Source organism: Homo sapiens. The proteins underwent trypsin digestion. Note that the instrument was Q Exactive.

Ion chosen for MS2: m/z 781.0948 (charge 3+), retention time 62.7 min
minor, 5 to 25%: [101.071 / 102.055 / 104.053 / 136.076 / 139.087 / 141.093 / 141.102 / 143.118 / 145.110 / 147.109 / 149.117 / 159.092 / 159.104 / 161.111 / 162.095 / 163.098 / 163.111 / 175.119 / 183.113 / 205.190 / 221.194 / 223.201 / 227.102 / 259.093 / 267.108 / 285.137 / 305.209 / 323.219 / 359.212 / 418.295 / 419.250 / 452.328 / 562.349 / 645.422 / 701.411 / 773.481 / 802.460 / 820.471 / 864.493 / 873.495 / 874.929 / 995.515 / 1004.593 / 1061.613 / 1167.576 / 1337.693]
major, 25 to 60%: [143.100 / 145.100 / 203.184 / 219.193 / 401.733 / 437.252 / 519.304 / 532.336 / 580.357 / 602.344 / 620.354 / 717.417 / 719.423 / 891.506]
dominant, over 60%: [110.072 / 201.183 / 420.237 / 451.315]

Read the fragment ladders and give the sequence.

From precursor m/z 781.0948 and charge 3+, the neutral mass comes to 2340.263 Da.

y fragments, read from the C-terminus, starting with one water and one proton (19.018):
y1 451.315: +432.297 = K(+304.21)
y2 580.357: +129.042 = E
y3 717.417: +137.060 = H
y4 864.493: +147.076 = F
y5 995.515: +131.022 = M
y7 1167.576: +172.061 = maybe D + G; order not shown
y9 1337.693: +170.117 = maybe A + V, or G + L/I; order not shown
Subtract the last y ion from the whole peptide (MH+): 1003.58 = a gap of unknown composition

Start at 1.007 (a proton) and follow the b series from the N-terminus:
b1 420.237: +419.230 = D with the terminal +304.21
b2 519.304: +99.067 = V
b3 620.354: +101.050 = T
b4 719.423: +99.069 = V
b5 820.471: +101.048 = T
b6 891.506: +71.035 = A
b7 1004.593: +113.087 = L/I
b8 1061.613: +57.020 = G

Given the precursor mass, the b ion at 1061.613 and the y ion at 1167.576 break bonds that are 113.09 apart: L/I

Reading, N- to C-terminus: [iTRAQ8plex]-DVTVTALGL{172.061}MFHEK[iTRAQ8plex] (unresolved stretches are given as masses). L is written for L/I.

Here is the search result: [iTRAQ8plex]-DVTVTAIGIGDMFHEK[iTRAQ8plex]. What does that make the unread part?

GD accounts for the 172.061 gap (calc. 172.048).
Total: 2340.261 Da calculated, 2340.263 Da from the precursor.

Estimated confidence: confident
Annotated peaks: 102.06 = imm. E, 104.05 = imm. M, 110.07 = imm. H, 267.11 = int. HE, 285.14 = int. FH, 359.21 = y3^2+, 420.24 = b1, 451.32 = y1, 519.30 = b2, 562.35 = y2-H2O, 580.36 = y2, 602.34 = b3-H2O, 620.35 = b3, 701.41 = b4-H2O, 717.42 = y3, 719.42 = b4, 802.46 = b5-H2O, 820.47 = b5, 864.49 = y4, 873.50 = b6-H2O, 891.51 = b6, 995.52 = y5, 1004.59 = b7, 1061.61 = b8, 1167.58 = y7, 1337.69 = y9